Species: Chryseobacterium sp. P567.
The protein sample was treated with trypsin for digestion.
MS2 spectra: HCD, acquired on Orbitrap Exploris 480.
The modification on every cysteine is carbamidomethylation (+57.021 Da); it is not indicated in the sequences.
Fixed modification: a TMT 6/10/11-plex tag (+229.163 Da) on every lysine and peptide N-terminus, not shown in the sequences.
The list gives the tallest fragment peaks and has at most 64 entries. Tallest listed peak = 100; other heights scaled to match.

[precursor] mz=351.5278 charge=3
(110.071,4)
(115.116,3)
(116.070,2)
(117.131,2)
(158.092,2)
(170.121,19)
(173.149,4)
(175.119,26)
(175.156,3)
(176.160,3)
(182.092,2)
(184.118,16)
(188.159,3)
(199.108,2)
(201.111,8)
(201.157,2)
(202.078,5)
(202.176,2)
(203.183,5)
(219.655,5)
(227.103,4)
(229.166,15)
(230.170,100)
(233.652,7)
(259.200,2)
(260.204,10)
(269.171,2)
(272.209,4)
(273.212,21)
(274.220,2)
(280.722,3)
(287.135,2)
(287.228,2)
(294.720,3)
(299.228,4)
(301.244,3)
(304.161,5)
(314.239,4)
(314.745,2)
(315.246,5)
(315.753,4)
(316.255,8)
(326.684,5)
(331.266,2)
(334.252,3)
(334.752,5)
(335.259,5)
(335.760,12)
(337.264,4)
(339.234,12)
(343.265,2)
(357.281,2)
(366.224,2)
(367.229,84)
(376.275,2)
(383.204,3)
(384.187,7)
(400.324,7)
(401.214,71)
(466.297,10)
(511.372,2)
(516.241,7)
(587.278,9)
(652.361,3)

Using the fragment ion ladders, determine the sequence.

With a charge of 3+, the precursor at m/z 351.5278 amounts to 1051.562 Da as a neutral molecule.

Take water plus a proton (19.018) as the start and read the y series from the C-terminus:
y1 175.119: +156.101 = R
y2 304.161: +129.042 = E
y3 401.214: +97.053 = P
y4 516.241: +115.027 = D
y5 587.278: +71.037 = A
Spacing between the final y ion and MH+: 465.29 = a gap, perhaps H + V, after taking off the terminal +229.16

For the b series, read from the N-terminus and start from a proton (1.007):
b1 367.229: +366.222 = H with the terminal +229.16
b2 466.297: +99.068 = V
b(n) 652.361: +186.064 = a gap, perhaps W, or A + D, or E + G
The last b ion falls 382.20 short of MH+ minus water, which corresponds to a gap, left open

The peptide that matches is HVADPER, with a calculated mass of 1051.561 Da.

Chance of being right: 0.99
Ion assignments:
y1: 175.12
y2: 304.16
y3: 401.21
y3^2: 201.11
y4: 516.24
y5: 587.28
b1: 367.23
b1^2: 184.12
b2: 466.30
b2^2: 233.65
b3^2: 269.17
b4: 652.36
b4^2: 326.68
y1-NH3: 158.09
y2-NH3: 287.14
y3-H2O: 383.20
y3-NH3: 384.19
a1: 339.23
PE-CO internal: 199.11
PE internal: 227.10
immonium H: 110.07
tag ion: 230.17